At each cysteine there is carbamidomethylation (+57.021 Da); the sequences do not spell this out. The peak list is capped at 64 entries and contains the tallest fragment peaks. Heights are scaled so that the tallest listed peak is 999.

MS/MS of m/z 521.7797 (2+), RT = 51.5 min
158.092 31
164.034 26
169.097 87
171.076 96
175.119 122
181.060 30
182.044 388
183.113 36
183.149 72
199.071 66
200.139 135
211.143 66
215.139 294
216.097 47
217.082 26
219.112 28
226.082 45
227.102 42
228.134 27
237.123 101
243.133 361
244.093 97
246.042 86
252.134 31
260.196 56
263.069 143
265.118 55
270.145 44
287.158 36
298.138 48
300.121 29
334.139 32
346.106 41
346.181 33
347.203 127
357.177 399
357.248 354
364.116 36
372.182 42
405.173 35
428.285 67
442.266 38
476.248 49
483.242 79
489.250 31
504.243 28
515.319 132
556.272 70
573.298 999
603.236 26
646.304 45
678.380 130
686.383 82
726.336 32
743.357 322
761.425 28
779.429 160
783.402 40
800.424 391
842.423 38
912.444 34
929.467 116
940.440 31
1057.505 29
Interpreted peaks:
175.119 y1+
347.203 y3+
476.248 y4+
573.298 y5+
686.383 y6+
800.424 y7+
929.467 y8+
243.133 b2+
357.177 b3+
158.092 y1-NH3+
556.272 y5-NH3+
783.402 y7-NH3+
912.444 y8-NH3+
215.139 a2+
183.149 int IP-CO
200.139 int NI-CO
211.143 int IP
216.097 int EN-CO
226.082 int EN-H2O
227.102 int PE
228.134 int NI
244.093 int EN
298.138 int PEA
Proposed sequence: IENIPEATR [0.80] or LENIPEATR [0.20]
The sequence fits with Ile and with Leu.
Neutral mass: 1041.545 Da
Probable second peptide in the scan: DM[Oxidation]TYSAPLK (2+, m/z 521.25): y2+ 260.196, b2+ 263.069, y3+ 357.248, b3+ 364.116, y4+ 428.285, y5+ 515.319, y6+ 678.380, y7+ 779.429

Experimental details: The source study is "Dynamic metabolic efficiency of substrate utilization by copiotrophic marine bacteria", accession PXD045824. Species listed for the study: Alteromonas macleodii and Ruegeria pomeroyi DSS-3. The sample: strain: DSS-3; material: cells; medium: acetate. Peptides were generated by digestion with trypsin. The peptides were measured on Orbitrap Fusion.